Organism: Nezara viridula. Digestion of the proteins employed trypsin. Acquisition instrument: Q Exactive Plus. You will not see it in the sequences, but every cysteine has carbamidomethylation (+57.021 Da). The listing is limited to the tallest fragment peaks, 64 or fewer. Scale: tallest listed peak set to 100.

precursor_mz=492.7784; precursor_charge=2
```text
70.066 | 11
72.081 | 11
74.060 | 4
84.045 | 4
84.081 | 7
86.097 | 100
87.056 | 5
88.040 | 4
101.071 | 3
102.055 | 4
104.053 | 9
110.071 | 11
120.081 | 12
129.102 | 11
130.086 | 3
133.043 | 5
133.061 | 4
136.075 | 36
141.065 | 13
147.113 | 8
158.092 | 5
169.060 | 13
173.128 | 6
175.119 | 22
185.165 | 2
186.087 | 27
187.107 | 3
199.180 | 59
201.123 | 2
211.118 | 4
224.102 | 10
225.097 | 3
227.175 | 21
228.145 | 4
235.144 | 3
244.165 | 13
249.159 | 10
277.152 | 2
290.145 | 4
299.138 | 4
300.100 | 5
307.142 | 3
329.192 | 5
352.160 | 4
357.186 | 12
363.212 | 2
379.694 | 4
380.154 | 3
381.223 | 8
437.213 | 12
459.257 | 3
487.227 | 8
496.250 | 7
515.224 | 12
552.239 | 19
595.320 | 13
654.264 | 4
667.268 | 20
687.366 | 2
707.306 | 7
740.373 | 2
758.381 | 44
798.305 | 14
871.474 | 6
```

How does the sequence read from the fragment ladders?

A neutral mass of 983.542 Da follows from the precursor at m/z 492.7784 with charge 2+.

Reading from the C-terminal end, the y series starts at water plus a proton (19.018):
y1 147.113: +128.095 = K
y2 244.165: +97.052 = P
y3 381.223: +137.058 = H
y4 496.250: +115.027 = D
y5 595.320: +99.070 = V
y6 758.381: +163.061 = Y
The last y ion falls 226.17 short of MH+, which corresponds to possibly L/I + L/I

Sequence with mass gaps: [226.17]YVDHPK.

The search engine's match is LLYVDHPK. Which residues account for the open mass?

226.17 Da is LL, whose residues add up to 226.168.
The peptide's calculated mass is 983.544 Da.

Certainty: 99%
Fragment assignments: 70.066 (imm. P) | 72.081 (imm. V) | 84.081 (imm. K-NH3) | 86.097 (imm. L/I) | 88.040 (imm. D) | 110.071 (imm. H) | 129.102 (y1-H2O) | 130.086 (y1-NH3) | 136.075 (imm. Y) | 147.113 (y1) | 199.180 (a2) | 227.175 (b2) | 244.165 (y2) | 249.159 (internal LY-CO) | 277.152 (internal LY) | 352.160 (internal VDH) | 363.212 (y3-H2O) | 379.694 (y6++) | 381.223 (y3) | 496.250 (y4) | 515.224 (internal YVDH) | 595.320 (y5) | 740.373 (y6-H2O) | 758.381 (y6)